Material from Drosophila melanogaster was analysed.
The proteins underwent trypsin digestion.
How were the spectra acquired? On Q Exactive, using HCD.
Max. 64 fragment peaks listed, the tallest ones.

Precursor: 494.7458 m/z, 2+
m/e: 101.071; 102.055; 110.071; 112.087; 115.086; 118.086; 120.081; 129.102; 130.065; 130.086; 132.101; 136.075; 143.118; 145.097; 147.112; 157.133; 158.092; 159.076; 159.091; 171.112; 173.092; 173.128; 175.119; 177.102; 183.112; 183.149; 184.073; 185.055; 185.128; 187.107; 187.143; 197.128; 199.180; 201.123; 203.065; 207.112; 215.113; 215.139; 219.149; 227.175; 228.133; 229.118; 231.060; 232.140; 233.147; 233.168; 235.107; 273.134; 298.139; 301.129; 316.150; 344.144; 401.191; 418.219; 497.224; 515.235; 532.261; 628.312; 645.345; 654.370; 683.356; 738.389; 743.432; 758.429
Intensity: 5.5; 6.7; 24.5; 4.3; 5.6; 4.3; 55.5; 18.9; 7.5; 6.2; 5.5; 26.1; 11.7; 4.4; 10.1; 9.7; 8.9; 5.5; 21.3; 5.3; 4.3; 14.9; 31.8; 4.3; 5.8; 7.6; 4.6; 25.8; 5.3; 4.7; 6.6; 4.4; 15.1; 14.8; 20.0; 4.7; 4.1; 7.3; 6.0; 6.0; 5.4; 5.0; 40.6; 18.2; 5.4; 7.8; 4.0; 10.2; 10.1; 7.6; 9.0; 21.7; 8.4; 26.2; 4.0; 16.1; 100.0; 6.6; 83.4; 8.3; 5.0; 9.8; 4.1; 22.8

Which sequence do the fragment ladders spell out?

For precursor m/z 494.7458 and charge 2+: neutral mass 987.477 Da.

y fragments, read from the C-terminus, starting with one water and one proton (19.018):
y1 175.119: +156.101 = R
y2 232.140: +57.021 = G
y3 418.219: +186.079 = W
y4 532.261: +114.042 = N
y5 645.345: +113.084 = L/I
y6 758.429: +113.084 = L/I
Step from the final y ion to the whole peptide (MH+): 230.06 = a gap consistent with D + D

The b ladder begins at 1.007 (a proton) and is read from the N-terminus:
b2 231.060: +230.053 = a gap consistent with D + D
b3 344.144: +113.084 = L/I

Result: <230.053>LLNWGR, incomplete where a mass is shown. Leu and Ile weigh the same, so both are written L.

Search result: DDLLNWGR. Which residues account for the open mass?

230.053 = DD (calculated 230.054)
The whole peptide comes to 987.477 Da, against 987.477 measured.

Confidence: secure
Fragment annotation: 112.09 [imm R-NH3], 158.09 [y1-NH3], 159.09 [imm W], 175.12 [y1], 199.18 [internal LL-CO], 201.12 [internal DL-CO], 203.07 [a2], 215.11 [y2-NH3], 227.18 [internal LL], 228.13 [internal LN], 229.12 [internal DL], 231.06 [b2], 232.14 [y2], 273.13 [internal NW-CO], 301.13 [internal NW], 316.15 [a3], 344.14 [b3], 401.19 [y3-NH3], 418.22 [y3], 515.24 [y4-NH3], 532.26 [y4], 645.35 [y5], 758.43 [y6]